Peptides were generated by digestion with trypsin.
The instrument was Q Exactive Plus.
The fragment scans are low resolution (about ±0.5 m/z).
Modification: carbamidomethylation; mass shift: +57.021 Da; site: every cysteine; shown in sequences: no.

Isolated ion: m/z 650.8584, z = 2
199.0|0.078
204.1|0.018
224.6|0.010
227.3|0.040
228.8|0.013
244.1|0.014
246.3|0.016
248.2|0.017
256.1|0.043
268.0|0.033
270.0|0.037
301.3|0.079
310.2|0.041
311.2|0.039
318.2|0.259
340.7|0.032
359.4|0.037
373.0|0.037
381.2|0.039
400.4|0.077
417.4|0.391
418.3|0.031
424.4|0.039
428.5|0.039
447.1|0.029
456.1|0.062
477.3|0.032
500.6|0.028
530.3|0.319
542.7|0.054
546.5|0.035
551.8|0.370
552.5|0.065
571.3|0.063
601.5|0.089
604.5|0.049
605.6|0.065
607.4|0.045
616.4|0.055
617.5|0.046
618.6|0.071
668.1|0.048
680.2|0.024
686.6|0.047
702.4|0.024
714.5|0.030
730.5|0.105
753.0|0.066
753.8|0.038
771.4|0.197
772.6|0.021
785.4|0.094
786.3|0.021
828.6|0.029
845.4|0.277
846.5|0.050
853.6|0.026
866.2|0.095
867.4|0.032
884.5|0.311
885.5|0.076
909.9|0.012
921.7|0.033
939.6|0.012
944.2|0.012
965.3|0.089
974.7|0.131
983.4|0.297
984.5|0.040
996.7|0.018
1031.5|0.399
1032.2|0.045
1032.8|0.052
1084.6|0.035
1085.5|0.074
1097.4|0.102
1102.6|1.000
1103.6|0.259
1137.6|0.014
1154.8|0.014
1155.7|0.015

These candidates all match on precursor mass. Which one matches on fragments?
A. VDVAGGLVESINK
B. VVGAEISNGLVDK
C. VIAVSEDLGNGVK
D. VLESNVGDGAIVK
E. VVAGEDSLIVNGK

The answer is E. b and y ions matched: 2 for A, 9 for B, 7 for C, 5 for D and 20 for E.

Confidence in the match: 99%
Annotation:
* 1102.6 = y11
* 1031.5 = y10
* 417.4 = y4
* 551.8 = y11++
* 530.3 = y5
* 884.5 = b9
* 983.4 = b10
* 845.4 = y8
* 318.2 = y3
* 1103.6 = y11 iso1
* 771.4 = b8
* 974.7 = y9
* 730.5 = y7
* 1097.4 = b11
* 965.3 = b10-H2O
* 601.5 = y12++
* 199.0 = b2
* 885.5 = b9 iso1
* 1085.5 = y11-NH3
* 571.3 = b6
* 846.5 = y8 iso1
* 984.5 = b10 iso1
* 270.0 = b3
* 1084.6 = y11-H2O
* 418.3 = y4 iso1
* 204.1 = y2